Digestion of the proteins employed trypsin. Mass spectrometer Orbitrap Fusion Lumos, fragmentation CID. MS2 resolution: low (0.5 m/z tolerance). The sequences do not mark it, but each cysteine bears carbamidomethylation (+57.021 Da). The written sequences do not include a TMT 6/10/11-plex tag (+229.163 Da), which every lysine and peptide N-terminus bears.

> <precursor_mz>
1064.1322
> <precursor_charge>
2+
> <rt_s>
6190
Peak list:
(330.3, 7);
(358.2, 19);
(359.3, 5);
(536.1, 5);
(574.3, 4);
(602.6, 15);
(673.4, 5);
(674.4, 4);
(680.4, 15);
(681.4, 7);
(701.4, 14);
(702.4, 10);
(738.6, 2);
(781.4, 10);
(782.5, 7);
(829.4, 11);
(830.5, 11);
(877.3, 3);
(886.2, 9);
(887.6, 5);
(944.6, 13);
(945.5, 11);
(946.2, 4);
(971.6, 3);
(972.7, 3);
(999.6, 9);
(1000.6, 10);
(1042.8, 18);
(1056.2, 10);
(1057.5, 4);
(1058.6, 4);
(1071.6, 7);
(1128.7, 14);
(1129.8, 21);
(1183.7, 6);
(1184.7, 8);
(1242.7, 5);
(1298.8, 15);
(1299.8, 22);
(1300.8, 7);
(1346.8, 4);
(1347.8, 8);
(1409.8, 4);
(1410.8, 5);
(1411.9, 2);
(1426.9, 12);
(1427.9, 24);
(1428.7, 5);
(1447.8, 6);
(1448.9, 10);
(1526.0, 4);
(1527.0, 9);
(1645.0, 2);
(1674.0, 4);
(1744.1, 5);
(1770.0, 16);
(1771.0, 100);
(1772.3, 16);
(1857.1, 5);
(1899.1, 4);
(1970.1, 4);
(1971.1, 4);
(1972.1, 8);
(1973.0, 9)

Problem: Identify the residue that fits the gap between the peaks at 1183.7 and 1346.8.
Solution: A residue mass of 163.1, that of tyrosine (Y), matches the observed gap of 163.1.

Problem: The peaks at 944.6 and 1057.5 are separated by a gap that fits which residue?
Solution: The peaks are 112.9 apart, matching leucine or isoleucine (L/I) with residue mass 113.1.

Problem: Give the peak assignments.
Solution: 680.4 y6; 781.4 y7 +T; 944.6 y8 +Y; 1057.5 y9 +L; 1128.7 y10 +A; 1298.8 y12 +GL; 1426.9 y13 +Q; 1526.0 y14 +V; 1770.0 y16 +PF; 358.2 b1 +Q; 701.4 b4 +PFV; 829.4 b5 +Q; 999.6 b7 +GL; 1183.7 b9 +AL; 1346.8 b10 +Y; 1447.8 b11 +T; 1409.8 y13-NH3; 1527.0 b12-H2O; 330.3 a1; 574.3 a3; 673.4 a4; 971.6 a7; 359.3 b1 13C; 681.4 y6 13C; 782.5 y7 13C

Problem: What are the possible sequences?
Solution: QPFVQGLALYTPVVLPR - almost certain, 99%

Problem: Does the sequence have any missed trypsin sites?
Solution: Zero.

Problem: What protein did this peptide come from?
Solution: Angiotensinogen (AGT, P01019), residues 212 to 228.